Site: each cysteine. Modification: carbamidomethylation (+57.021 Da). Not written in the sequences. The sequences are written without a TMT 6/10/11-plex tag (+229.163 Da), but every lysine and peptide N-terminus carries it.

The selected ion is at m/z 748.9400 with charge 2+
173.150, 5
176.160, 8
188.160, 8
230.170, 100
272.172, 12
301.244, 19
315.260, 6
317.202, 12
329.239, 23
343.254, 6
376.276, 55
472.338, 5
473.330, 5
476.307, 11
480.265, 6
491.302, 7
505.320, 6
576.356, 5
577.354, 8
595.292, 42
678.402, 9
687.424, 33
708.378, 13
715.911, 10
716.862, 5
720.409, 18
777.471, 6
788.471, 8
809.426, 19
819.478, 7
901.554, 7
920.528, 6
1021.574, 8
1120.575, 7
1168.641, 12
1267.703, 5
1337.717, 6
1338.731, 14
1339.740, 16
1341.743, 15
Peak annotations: 230.170 cleaved tag | 301.244 a1 | 329.239 b1 | 376.276 y1 | 476.307 b2 | 505.320 y2 | 576.356 y3 | 577.354 b3 | 678.402 b4 | 720.409 y5 | 777.471 b5 | 819.478 y6 | 920.528 y7 | 1021.574 y8 | 1168.641 y9
Best match: VFTTVGSAEK - 0.99
PTMs: only the fixed ones
Share of listed intensity explained: 51%
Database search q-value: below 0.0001
Protein: Fatty acid synthase (Fasn, P12785)
Protein positions: 1689-1698
Organism: Rattus norvegicus
Observed mass: 1495.865 Da
Stretches of unproven order: G6-S7

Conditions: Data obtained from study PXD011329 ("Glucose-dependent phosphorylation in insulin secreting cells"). Material from Rattus norvegicus was analysed. Experimental condition: strain: INS-1E; material: cell lysate; medium: Krebs-Ringer bicarbonate HEPES buffer; multiplexed conditions: high glucose 16.7 mM and low glucose 2.5 mM at 5, 30 and 60 min. Protein cleavage by trypsin. The data come from LTQ Orbitrap Elite.